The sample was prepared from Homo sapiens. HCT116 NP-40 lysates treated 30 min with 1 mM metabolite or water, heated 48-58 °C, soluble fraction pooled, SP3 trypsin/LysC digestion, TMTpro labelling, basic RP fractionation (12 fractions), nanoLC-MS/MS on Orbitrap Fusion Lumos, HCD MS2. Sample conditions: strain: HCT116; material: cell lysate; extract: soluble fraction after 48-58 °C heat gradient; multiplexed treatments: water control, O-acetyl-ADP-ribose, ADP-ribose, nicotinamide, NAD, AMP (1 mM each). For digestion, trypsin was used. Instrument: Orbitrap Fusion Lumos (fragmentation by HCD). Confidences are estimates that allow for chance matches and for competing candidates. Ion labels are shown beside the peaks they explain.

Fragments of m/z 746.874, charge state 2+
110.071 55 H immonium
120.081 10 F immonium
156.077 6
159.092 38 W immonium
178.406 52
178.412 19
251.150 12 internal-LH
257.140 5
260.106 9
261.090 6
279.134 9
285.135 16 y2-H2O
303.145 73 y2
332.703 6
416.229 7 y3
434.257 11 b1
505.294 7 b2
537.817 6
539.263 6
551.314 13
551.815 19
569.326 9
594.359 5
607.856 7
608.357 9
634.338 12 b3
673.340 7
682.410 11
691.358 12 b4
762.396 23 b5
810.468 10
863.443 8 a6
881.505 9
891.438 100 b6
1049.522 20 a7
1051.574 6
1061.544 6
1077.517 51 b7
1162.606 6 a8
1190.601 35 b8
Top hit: (+304.21)-EAEGAEWLHF
Confidence: confident
PTMs: a TMTpro tag on the N-terminus
Elemental formula: C63[13C]7H98N14[15N]2O20
Calculated mass: 1491.7319 Da
Explained intensity: 68%
Bond coverage: 8 of 9
Source protein: Elongator complex protein 2 (ELP2, Q6IA86)
Species: Homo sapiens
Measured neutral mass: 1491.733 Da
Order not shown by the fragments: H9-F10